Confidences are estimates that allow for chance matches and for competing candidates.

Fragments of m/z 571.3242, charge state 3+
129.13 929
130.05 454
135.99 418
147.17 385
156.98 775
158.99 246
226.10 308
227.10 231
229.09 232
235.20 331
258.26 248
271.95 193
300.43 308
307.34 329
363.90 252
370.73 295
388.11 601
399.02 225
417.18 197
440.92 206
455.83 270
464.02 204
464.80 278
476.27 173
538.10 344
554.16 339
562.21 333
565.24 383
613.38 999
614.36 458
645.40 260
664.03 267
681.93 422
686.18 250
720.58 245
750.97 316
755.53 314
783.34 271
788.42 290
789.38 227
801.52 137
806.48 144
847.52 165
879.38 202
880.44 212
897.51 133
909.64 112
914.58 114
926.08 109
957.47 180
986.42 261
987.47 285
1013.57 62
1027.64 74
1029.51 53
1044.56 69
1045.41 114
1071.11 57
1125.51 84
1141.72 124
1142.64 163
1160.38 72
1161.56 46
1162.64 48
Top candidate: KESLIPSSSGIPKPGSK (secure)
Molecular formula: C75H130N20O25; Theoretical neutral mass: 1710.9516 Da; Error: -0.5 ppm; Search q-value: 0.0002; From protein: Neuron navigator 3 (Nav3, Q80TN7); Species: Mus musculus; Stretches of unproven order: K1-E2, S3-I5, S8-G10, P12-K13, P14-S16
What each peak is: 147.17 is y1; 388.11 is y4; 613.38 is y6; 307.34 is y6^2+; 363.90 is y7^2+; 957.47 is y10; 1044.56 is y11; 1141.72 is y12; 258.26 is b2; 755.53 is b7; 986.42 is b10; 129.13 is y1-H2O; 1027.64 is y11-NH3; 783.34 is y8 or b16^2+; 565.24 is precursor-H2O^3+; 614.36 is y6 iso1

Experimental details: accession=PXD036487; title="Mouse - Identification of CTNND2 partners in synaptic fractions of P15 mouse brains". Species sampled: Mus musculus. Digestion enzyme: trypsin. Instrument and fragmentation method: Orbitrap Fusion, HCD. MS2 resolution: low (0.5 m/z tolerance).